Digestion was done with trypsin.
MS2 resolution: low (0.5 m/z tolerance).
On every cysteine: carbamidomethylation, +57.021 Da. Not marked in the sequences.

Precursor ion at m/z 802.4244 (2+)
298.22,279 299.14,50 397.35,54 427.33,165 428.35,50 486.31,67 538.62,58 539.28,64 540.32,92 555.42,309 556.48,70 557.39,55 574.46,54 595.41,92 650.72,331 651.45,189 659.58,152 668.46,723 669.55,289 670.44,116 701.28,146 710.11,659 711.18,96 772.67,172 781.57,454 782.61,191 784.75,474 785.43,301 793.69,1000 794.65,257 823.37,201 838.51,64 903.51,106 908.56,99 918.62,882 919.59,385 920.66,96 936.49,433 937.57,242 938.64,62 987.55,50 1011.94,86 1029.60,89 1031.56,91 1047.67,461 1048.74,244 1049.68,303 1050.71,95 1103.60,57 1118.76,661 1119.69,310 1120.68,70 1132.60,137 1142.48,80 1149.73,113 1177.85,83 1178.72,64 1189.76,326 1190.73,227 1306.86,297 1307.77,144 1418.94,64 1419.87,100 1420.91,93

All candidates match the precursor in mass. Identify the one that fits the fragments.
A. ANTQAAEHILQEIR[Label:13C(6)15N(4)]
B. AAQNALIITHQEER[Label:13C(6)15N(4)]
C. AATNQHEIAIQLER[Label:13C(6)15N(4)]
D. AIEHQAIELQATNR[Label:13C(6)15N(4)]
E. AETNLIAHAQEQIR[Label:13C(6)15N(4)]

Choice A, ANTQAAEHILQEIR[Label:13C(6)15N(4)].

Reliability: confident, 99%
Peaks accounted for: y2 = 298.22 | y3 = 427.33 | y4 = 555.42 | y5 = 668.46 | y6 = 781.57 | y7 = 918.62 | y8 = 1047.67 | y9 = 1118.76 | y10 = 1189.76 | y10^2 = 595.41 | y11^2 = 659.58 | y12 = 1418.94 | y12^2 = 710.11 | b5 = 486.31 | b6 = 557.39 | b8 = 823.37 | b9 = 936.49 | b10 = 1049.68 | b12 = 1306.86 | b13 = 1419.87 | y5-17 = 651.45 | y8-18 = 1029.60 | b4-18 = 397.35 | b6-18 = 539.28 | b6-17 = 540.32 | b10-18 = 1031.56 | a9 = 908.56 | a11 = 1149.73 | parent-18^2 = 793.69 | y3 M+1 = 428.35 | y4 M+1 = 556.48 | y5 M+1 = 669.55 | y6 M+1 = 782.61 | y7 M+1 = 919.59 | b9 M+1 = 937.57 | y8 M+1 = 1048.74 | b10 M+1 = 1050.71 | y9 M+1 = 1119.69 | y10 M+1 = 1190.73 | b12 M+1 = 1307.77 | b13 M+1 = 1420.91